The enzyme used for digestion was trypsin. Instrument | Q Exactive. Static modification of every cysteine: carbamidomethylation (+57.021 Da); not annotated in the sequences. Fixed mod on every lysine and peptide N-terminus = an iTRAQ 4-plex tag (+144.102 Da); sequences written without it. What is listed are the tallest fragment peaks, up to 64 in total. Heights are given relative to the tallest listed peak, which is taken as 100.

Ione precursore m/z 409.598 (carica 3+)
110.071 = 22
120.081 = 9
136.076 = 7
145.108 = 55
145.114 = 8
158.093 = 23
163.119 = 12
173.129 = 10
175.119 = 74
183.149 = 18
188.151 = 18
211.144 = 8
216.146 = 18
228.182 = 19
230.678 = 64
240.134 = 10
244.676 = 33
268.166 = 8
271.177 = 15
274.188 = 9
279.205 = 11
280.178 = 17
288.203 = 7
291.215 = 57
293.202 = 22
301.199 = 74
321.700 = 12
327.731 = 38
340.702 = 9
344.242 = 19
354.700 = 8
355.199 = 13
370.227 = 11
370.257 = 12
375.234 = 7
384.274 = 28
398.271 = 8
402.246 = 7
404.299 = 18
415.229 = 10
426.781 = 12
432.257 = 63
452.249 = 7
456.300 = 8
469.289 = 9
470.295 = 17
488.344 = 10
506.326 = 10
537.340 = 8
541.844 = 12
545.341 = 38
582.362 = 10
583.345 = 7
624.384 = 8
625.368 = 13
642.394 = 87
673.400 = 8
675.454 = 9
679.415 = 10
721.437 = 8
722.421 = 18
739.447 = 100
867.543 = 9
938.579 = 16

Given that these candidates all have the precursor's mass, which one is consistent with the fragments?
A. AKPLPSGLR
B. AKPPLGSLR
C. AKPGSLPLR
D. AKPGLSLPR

Candidate B. Matching the b and y ions to the spectrum gives 14 for A, 17 for B, 12 for C and 10 for D.

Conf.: confident
Peaks accounted for:
739.447,y7
642.394,y6
175.119,y1
432.257,y4
145.108,tag ion
545.341,y5
244.676,b2++
158.093,y1-NH3
293.202,b3++
183.149,int PL-CO
216.146,b1
722.421,y7-NH3
188.151,a1
470.295,b7++
271.177,y2-NH3
355.199,int PLGS
625.368,y6-NH3
426.781,b6++
321.700,y6++
370.257,int KP
370.227,y7++
506.326,y8++
488.344,b2
415.229,y4-NH3
721.437,y7-H2O
211.144,int PL
268.166,int PLG
624.384,y6-H2O
398.271,b5++
452.249,int PPLGS
288.203,y2
375.234,y3